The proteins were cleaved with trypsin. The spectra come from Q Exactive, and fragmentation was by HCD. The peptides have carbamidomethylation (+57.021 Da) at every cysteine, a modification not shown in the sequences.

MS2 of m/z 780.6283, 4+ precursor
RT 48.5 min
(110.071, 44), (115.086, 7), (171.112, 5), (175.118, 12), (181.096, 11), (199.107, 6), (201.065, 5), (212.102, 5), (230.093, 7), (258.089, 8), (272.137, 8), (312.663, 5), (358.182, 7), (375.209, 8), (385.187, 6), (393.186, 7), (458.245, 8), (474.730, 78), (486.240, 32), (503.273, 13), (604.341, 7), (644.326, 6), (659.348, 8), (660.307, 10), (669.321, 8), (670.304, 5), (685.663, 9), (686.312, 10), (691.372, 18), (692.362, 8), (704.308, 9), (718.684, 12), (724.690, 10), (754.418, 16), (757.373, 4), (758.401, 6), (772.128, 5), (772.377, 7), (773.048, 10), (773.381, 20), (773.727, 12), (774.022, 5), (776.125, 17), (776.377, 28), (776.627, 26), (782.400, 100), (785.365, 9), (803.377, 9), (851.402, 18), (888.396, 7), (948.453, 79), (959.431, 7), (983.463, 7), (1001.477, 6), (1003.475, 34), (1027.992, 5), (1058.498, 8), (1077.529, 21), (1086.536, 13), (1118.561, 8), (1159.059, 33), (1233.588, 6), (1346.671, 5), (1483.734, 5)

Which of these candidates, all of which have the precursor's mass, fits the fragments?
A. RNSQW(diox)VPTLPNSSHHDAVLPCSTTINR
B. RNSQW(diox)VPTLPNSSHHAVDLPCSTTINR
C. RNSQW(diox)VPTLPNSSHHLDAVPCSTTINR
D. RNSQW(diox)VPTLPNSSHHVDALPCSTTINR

Selected: C, RNSQW(diox)VPTLPNSSHHLDAVPCSTTINR.

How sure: fairly high, 90%
Labelled peaks: y1+ 175.12 | y5+ 604.34 | y6+ 691.37 | y7+ 851.40 | y8+ 948.45 | y8++ 474.73 | y10+ 1118.56 | y11+ 1233.59 | y12+ 1346.67 | y13+ 1483.73 | y18++ 1003.48 | y18+++ 669.32 | y21++ 1159.06 | y21+++ 773.05 | b3+ 358.18 | b4+ 486.24 | b5+ 704.31 | b6+ 803.38 | b8+ 1001.48 | b19++ 1086.54 | b19+++ 724.69 | y2-NH3+ 272.14 | b6-H2O+ 785.37 | b6-H2O++ 393.19 | b8-H2O+ 983.46 | b18-H2O++ 1027.99 | b19-H2O++ 1077.53 | a4+ 458.25 | precursor-H2O++++ 776.13 | precursor-NH3++++ 776.38 | int(AV) 171.11 | int(PT-H2O) 181.10 | int(PT) 199.11 | int(PN) 212.10 | int(PC-CO) 230.09 | int(PC) 258.09 | imm H 110.07 | y21+++ iso1 773.38 | precursor-NH3++++ iso1 776.63